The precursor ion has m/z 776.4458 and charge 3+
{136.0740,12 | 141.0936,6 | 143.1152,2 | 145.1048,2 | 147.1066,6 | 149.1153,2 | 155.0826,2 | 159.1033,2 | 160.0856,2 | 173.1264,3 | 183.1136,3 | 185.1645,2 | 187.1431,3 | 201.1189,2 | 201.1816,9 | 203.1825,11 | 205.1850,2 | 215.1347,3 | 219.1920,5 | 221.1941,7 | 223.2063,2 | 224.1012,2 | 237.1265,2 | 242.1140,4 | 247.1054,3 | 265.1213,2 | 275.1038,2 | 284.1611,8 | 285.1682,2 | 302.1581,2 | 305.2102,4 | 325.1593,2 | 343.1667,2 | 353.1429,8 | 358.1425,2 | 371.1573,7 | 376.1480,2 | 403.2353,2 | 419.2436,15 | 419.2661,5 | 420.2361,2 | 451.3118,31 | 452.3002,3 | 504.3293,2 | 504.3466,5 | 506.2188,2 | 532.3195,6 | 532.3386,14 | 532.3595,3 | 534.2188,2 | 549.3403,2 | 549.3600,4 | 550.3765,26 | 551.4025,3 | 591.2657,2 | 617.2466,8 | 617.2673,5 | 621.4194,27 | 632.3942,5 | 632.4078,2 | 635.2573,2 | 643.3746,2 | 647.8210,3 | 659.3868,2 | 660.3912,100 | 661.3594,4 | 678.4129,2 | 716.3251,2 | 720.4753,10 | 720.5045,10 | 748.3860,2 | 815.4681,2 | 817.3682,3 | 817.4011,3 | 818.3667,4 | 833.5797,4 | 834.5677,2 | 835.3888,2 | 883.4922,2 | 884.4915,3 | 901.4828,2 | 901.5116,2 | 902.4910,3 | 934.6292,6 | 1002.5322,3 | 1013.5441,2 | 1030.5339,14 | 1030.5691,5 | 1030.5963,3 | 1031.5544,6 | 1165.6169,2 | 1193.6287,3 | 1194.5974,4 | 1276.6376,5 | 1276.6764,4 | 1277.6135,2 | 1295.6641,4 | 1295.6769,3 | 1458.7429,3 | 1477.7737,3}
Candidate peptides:
* [+304.2054]-NLQPGSEYTVTLVAVK[+304.2054] 0.99
Mods: an iTRAQ 8-plex tag on the N-terminus and an iTRAQ 8-plex tag on K16
Chemical formula: C91[13C]14H175N25[15N]2O31
Bonds covered: 11 of 15
From protein: Fibronectin (Fn1, P11276)
Species: Mus musculus
Precursor neutral mass: 2326.316 Da
Explained peaks: 660.3912 (b3); 451.3118 (y1); 621.4194 (y3); 550.3765 (y2); 532.3386 (b2); 1030.5339 (b7); 136.0740 (imm Y); 720.5045 (y4); 371.1573 (PGSE internal); 934.6292 (y6); 1276.6376 (b9-H2O); 504.3466 (a2); 305.2102 (whole tag); 833.5797 (y5); 242.1140 (PGS internal); 1193.6287 (b8); 884.4915 (b6-NH3); 1477.7737 (b11-NH3); 534.2188 (PGSEY internal); 224.1012 (PGS-H2O internal); 643.3746 (b3-NH3); 1165.6169 (a8); 632.4078 (a3); 155.0826 (PG internal); 883.4922 (b6-H2O); 901.5116 (b6); 1277.6135 (b9-NH3)

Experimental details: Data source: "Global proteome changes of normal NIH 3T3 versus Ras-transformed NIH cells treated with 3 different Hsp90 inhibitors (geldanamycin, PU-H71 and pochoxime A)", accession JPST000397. The sample derives from Mus musculus. Sample conditions: material: cultured fibroblast cells; time: 24 h treatment; medium: DMEM with 10% fetal bovine serum; mixed in run: normal NIH-3T3 and Ras-transformed NIH-3T3 cells treated with vehicle (DMSO), geldanamycin, PU-H71 or pochoxime A. Proteins were digested with trypsin. Recorded on TripleTOF 5600.